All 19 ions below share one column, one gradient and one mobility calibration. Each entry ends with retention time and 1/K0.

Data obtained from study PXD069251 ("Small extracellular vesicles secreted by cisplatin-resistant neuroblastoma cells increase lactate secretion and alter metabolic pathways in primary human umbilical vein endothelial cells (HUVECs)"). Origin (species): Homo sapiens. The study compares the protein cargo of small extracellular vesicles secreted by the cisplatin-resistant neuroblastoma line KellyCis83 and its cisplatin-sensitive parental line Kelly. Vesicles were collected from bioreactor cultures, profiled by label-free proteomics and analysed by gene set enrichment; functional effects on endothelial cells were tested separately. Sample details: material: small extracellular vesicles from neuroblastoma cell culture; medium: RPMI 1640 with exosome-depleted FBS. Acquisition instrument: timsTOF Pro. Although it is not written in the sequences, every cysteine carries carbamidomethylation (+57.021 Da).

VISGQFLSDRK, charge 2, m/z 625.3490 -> 1/K0 0.921, RT 18.7 min
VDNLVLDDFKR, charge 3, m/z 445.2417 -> 1/K0 0.760, RT 30.3 min
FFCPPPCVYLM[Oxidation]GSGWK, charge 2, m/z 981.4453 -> 1/K0 1.135, RT 44.0 min
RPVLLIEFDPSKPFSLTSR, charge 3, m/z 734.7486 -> 1/K0 0.976, RT 45.9 min
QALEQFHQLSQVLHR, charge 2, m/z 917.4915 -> 1/K0 1.157, RT 31.5 min
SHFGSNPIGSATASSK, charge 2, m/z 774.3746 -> 1/K0 1.008, RT 14.9 min
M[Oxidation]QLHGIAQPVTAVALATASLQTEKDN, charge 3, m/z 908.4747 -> 1/K0 1.167, RT 42.3 min
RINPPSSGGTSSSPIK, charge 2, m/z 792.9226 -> 1/K0 1.031, RT 13.8 min
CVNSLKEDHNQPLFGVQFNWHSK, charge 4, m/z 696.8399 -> 1/K0 0.930, RT 32.6 min
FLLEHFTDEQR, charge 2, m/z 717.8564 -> 1/K0 0.993, RT 30.5 min
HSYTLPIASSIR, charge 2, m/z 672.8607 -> 1/K0 0.970, RT 28.0 min
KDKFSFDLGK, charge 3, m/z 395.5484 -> 1/K0 0.734, RT 20.3 min
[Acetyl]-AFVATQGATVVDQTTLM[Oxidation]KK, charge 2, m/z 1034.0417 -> 1/K0 1.297, RT 38.4 min
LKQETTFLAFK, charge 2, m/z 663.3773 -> 1/K0 0.962, RT 28.4 min
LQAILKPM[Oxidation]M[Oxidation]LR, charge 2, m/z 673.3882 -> 1/K0 0.992, RT 23.0 min
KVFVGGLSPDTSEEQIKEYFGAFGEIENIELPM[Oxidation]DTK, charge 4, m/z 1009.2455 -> 1/K0 1.156, RT 54.2 min
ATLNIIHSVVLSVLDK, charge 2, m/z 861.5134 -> 1/K0 1.125, RT 51.9 min
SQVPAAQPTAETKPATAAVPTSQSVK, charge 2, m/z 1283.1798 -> 1/K0 1.258, RT 20.4 min
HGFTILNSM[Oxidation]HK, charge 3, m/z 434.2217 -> 1/K0 0.754, RT 14.2 min